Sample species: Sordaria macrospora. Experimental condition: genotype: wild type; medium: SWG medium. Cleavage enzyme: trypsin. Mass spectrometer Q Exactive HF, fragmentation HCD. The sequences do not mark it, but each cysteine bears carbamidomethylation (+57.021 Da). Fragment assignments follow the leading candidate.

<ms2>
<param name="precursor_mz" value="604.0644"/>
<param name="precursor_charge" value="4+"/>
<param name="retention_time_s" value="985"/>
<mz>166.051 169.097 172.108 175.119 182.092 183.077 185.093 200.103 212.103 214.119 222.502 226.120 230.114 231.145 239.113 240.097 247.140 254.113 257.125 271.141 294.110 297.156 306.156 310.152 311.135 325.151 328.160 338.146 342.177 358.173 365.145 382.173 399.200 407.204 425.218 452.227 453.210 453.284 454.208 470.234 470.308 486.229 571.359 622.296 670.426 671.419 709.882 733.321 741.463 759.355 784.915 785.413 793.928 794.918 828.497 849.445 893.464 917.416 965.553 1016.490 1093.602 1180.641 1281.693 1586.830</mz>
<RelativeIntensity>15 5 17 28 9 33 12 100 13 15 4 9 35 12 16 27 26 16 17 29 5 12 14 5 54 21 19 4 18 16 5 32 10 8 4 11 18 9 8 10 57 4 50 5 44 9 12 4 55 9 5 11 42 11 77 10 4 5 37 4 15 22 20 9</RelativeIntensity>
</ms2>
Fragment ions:
175.119	y1
470.308	y4
571.359	y5
670.426	y6
741.463	y7
828.497	y8
965.553	y9
1093.602	y10
1180.641	y11
1281.693	y12
709.882	y13²⁺
1586.830	y15
793.928	y15²⁺
893.464	y17²⁺
230.114	b3
358.173	b4
486.229	b5
453.284	y4-NH3
784.915	y15-H2O²⁺
785.413	y15-NH3²⁺
849.445	y16-NH3²⁺
212.103	b3-H2O
169.097	internal-PA
172.108	internal-AQ-CO
200.103	internal-AQ
214.119	internal-AAA
226.120	internal-QP
239.113	internal-HT
257.125	internal-QQ
271.141	internal-AAQ
297.156	internal-AQP
306.156	internal-PAH
310.152	internal-AHT
328.160	internal-AQQ
342.177	internal-QAAA
399.200	internal-AAQQ
407.204	internal-PAHT
454.208	internal-HTSQ
622.296	internal-PAHTSQ
Best hit: SAAQQAAAQPAHTSQHSAVTPVVR - 99%
Mods: none
Elemental formula: C101H165N35O34
Calculated monoisotopic mass: 2412.2258 Da
Precursor mass error: +1.1 ppm
Intensity explained: 71%
Backbone bonds with an ion: 16 of 23
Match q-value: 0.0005
Species: Sordaria macrospora
Observed mass: 2412.228 Da
Order not shown by the fragments: S1-A3, A8-Q9, P10-A11, P21-V23